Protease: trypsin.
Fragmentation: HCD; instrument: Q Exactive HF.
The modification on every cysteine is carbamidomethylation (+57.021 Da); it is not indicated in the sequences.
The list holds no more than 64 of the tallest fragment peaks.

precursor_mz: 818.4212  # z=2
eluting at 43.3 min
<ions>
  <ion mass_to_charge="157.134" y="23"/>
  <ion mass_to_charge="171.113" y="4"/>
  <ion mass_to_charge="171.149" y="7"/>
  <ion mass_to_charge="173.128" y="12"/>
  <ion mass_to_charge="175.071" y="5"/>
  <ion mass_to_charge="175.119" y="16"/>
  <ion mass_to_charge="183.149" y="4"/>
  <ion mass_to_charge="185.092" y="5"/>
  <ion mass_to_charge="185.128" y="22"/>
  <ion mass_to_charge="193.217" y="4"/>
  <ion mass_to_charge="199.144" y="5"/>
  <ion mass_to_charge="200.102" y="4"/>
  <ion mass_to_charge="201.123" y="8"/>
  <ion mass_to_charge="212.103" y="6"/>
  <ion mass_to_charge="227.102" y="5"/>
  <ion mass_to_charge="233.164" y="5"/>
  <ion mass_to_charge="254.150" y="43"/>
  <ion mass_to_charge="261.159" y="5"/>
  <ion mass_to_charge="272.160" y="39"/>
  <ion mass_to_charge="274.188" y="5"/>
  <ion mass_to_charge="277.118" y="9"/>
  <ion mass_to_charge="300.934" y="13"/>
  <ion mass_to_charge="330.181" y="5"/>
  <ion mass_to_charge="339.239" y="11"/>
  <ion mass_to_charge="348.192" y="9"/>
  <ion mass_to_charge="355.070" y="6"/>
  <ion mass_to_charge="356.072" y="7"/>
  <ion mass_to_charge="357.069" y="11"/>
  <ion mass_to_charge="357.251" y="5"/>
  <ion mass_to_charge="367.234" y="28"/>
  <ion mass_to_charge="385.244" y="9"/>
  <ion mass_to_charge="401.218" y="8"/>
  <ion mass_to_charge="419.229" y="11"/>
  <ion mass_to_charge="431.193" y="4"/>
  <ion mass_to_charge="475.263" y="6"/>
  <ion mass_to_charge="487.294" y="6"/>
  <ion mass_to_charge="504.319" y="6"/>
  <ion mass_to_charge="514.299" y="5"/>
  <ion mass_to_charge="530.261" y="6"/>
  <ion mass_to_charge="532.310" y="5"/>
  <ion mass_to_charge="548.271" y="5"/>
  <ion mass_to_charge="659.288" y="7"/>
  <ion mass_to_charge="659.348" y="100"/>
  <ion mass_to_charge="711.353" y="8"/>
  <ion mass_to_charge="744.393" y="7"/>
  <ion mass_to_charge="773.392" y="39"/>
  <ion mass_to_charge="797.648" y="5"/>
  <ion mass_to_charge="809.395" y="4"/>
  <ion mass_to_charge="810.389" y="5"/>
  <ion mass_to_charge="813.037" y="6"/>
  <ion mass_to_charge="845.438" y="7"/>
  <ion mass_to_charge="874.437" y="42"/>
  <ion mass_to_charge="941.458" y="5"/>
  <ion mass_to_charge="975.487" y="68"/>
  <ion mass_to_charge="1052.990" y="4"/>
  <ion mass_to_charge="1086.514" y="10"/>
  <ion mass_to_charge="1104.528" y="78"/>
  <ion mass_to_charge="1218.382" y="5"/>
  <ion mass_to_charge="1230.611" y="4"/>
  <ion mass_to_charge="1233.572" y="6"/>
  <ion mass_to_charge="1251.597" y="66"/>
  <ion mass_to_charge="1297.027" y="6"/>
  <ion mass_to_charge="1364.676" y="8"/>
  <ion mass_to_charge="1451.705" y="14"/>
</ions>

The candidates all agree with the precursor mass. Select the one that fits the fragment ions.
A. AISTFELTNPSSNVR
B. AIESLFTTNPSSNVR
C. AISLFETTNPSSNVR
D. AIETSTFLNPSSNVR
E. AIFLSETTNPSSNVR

Which one? C, AISLFETTNPSSNVR. A count of matched b and y ions gives 10 for A, 9 for B, 15 for C, 7 for D and 11 for E.

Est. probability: 99%
Explained peaks: a2 157.134 | internal IS-CO 173.128 | internal SS 175.071 | y1 175.119 | internal PS 185.092 | b2 185.128 | internal IS 201.123 | internal NP 212.103 | internal LF-CO 233.164 | b3-H2O 254.150 | internal LF 261.159 | b3 272.160 | y2 274.188 | internal FE 277.118 | internal SLF-H2O 330.181 | internal SLF 348.192 | a4 357.251 | b4-H2O 367.234 | b4 385.244 | y4 475.263 | a5 504.319 | b5-H2O 514.299 | b5 532.310 | y6 659.348 | b7-H2O 744.393 | y7 773.392 | b8-H2O 845.438 | y8 874.437 | y9 975.487 | y10-H2O 1086.514 | y10 1104.528 | b12-H2O 1230.611 | y11 1251.597 | y12 1364.676 | y13 1451.705